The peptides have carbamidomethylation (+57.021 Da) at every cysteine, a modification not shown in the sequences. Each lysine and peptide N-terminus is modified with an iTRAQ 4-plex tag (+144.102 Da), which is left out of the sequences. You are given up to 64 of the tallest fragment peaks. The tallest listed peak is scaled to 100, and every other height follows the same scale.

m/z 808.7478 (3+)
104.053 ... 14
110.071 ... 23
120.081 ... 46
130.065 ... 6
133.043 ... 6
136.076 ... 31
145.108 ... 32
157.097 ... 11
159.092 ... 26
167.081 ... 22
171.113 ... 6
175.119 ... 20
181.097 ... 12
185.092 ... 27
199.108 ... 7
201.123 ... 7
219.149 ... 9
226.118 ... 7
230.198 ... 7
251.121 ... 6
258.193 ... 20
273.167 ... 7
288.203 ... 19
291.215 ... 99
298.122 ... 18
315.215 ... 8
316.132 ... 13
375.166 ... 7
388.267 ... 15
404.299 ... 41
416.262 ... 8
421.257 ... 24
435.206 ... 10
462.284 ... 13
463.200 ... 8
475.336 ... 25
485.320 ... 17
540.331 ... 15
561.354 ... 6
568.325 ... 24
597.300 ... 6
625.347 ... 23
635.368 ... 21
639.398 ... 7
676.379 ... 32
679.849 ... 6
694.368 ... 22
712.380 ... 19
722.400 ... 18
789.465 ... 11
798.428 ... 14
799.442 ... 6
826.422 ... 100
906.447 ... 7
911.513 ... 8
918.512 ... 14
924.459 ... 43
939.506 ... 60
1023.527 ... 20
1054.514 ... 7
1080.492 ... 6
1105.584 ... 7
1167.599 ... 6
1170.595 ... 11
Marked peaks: {"y1 +K": 291.215, "y2 +L": 404.299, "y3 +A": 475.336, "y4 +C": 635.368, "y5 +S": 722.400, "y7 +DS": 924.459, "y8 +V": 1023.527, "y9 +F": 1170.595, "b1 +I": 258.193, "b2 +Y": 421.257, "b3 +F": 568.325, "b4 +G": 625.347, "b5 +S": 712.380, "b6 +N": 826.422, "b7 +I": 939.506, "y7-H2O": 906.447, "b5-H2O": 694.368, "b9-H2O": 1105.584, "a1": 230.198, "a3": 540.331, "a6": 798.428, "a7": 911.513, "int. PS-CO": 157.097, "int. PS-H2O": 167.081, "int. PS": 185.092, "int. PSM-H2O": 298.122, "int. PSM": 316.132, "int. PSMF": 463.200, "imm(M)": 104.053, "imm(F)": 120.081, "imm(C(cam))": 133.043, "imm(Y)": 136.076, "whole tag": 145.108}
Putative IDs:
  IYFGSNIPSMFVDSSCALK [confident, 99%]
PTMs: only the fixed ones | Chemical formula: C104[13C]6H170N24[15N]2O31S2 | Monoisotopic mass: 2423.2109 Da | Matched intensity: 72% | Neutral mass: 2423.222 Da | Stretches of unproven order: P8-M10, D13-S14

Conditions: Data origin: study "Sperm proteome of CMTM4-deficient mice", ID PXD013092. Material from Mus musculus was analysed. Experimental condition: material: sperm; itraq mix: Cmtm4 knockout and wild type. Enzyme used for proteolysis: trypsin. Recorded on Q Exactive.